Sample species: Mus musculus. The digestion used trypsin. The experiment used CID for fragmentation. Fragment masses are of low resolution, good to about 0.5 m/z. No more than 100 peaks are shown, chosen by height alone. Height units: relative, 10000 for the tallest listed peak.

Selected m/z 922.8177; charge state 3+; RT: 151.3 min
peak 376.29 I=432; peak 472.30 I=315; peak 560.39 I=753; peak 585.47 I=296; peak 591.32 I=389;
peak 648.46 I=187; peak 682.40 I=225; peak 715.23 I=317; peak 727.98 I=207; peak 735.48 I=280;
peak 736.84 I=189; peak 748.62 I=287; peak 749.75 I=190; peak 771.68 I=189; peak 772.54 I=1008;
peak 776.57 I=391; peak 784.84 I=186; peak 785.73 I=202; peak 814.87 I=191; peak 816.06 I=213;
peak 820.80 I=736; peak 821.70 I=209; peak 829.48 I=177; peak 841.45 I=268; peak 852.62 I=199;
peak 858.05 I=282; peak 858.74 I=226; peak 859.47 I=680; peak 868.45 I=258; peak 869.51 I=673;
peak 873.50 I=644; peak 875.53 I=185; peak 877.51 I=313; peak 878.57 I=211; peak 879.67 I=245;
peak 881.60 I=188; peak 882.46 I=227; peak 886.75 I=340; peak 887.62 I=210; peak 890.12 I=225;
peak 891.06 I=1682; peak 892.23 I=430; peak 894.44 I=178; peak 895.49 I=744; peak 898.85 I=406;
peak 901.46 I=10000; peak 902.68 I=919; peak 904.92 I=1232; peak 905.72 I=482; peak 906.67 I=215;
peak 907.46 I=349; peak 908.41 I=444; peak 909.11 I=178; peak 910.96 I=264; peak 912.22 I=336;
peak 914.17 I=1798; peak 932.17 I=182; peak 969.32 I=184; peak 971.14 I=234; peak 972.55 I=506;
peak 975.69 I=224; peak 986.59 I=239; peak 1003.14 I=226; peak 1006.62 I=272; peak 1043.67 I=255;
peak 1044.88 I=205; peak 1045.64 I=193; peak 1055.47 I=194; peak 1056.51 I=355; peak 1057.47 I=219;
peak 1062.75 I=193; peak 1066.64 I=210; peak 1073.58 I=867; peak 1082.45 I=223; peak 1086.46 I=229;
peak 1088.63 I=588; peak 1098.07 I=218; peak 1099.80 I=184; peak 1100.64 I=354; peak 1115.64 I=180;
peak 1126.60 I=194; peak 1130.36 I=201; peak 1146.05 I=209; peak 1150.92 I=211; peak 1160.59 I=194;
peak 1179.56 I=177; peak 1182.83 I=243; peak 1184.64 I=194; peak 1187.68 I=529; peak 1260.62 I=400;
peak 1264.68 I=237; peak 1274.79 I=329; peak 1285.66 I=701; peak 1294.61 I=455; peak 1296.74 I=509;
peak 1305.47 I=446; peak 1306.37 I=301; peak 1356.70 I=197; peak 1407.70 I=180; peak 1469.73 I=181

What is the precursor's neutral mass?
Evaluating 3 × (m/z − 1.00728) gives 2765.431 Da.

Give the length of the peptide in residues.
19 amino acid residues.

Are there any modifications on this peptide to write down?
Yes, it is modified: a TMT 6/10/11-plex tag on the N-terminus, a TMT 6/10/11-plex tag on K4 and oxidation on M6.

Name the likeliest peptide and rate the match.
  (+229.16)-VFDK(+229.16)YM(+15.99)TISGFQIEETIDR (98%)

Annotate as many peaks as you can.
591.32 -> b3, 882.46 -> b11²⁺, 1003.14 -> b13²⁺, 1088.63 -> y16²⁺, 1146.05 -> y17²⁺, 1294.61 -> y11, 1296.74 -> b18²⁺

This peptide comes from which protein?
Annexin A5 (Anxa5, P48036), residues 207 to 225.

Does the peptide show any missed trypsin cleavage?
Number missed: 1, directly after K4.

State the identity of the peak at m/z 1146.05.
The annotation at m/z 1146.05 is y17²⁺, which stands for the last 17 residues (DKYMTISGFQIEETIDR), charge 2+.

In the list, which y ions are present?
y11, y16 and y17.